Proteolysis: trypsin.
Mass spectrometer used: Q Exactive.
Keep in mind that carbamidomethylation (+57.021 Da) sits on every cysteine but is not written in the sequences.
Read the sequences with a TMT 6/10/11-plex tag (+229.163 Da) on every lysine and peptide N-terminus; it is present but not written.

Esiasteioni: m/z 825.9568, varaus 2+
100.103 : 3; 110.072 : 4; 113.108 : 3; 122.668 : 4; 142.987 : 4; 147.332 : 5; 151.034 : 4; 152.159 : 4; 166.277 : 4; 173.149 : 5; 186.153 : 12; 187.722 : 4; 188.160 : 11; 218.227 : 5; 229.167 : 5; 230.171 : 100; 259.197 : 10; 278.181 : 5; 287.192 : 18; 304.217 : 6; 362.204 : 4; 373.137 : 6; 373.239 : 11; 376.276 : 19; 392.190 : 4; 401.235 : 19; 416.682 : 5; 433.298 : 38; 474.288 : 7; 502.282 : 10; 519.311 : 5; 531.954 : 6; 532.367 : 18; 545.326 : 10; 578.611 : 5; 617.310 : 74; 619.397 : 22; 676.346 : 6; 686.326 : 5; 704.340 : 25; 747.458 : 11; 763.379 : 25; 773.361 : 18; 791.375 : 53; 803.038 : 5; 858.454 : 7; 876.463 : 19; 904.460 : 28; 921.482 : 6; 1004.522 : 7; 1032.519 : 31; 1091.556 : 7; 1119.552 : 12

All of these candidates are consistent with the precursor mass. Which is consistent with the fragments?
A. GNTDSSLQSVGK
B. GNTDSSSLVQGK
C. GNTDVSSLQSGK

A (GNTDSSLQSVGK). In terms of matched b and y ions, the counts are 15 for A, 9 for B and 6 for C.

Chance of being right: 99%
Marked peaks:
mz,ion
230.17,tag ion
617.31,b4+
791.38,b6+
433.30,y2+
1032.52,b8+
904.46,b7+
763.38,a6+
704.34,b5+
619.40,y4+
401.24,b2+
876.46,a7+
376.28,y1+
532.37,y3+
773.36,b6-H2O+
287.19,b1+
1119.55,b9+
747.46,y5+
373.24,a2+
259.20,a1+
502.28,b3+
1004.52,a8+
474.29,y7++
1091.56,a9+
676.35,a5+
686.33,b5-H2O+